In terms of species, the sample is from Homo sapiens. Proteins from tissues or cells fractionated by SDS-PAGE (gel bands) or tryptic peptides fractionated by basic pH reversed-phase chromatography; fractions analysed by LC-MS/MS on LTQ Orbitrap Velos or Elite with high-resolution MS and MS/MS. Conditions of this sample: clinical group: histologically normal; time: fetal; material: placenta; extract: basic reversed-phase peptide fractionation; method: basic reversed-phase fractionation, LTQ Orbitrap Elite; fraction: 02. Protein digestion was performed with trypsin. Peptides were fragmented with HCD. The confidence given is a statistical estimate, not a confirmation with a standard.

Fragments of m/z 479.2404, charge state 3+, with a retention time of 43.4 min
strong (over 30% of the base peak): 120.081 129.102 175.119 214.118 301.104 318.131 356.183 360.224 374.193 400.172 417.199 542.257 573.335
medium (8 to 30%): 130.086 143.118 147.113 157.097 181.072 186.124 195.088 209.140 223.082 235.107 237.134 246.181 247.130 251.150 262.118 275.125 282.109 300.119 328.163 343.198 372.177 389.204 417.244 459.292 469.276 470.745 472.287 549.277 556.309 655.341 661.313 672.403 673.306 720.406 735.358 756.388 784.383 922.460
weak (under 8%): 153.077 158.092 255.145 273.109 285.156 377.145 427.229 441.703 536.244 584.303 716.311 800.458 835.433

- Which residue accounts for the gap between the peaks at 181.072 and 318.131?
  They sit 137.059 apart, and that matches histidine (H) (residue mass 137.059).

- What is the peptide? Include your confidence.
  [Carbamyl]-HHVPSDFNVNVK 0.99

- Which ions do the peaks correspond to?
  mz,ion
318.131,b2
417.199,b3
120.081,immonium F
129.102,y1-H2O
573.335,y5
360.224,y3
147.113,y1
459.292,y4
300.119,b2-H2O
343.198,y3-NH3
130.086,y1-NH3
246.181,y2
720.406,y6
328.163,int NVN
922.460,y8
389.204,a3
181.072,b1
556.309,y5-NH3
153.077,a1
835.433,y7
716.311,b6
377.145,int DFN
427.229,int NVNV

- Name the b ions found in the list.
  b1, b2, b3 and b6.

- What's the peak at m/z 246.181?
  The peak at m/z 246.181 comes from y2, that is, the last 2 residues (VK), charge 1+.

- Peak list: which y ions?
  y1, y2, y3, y4, y5, y6, y7 and y8.

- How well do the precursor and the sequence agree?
  The error is -0.7 ppm relative to the theoretical m/z of 479.2407.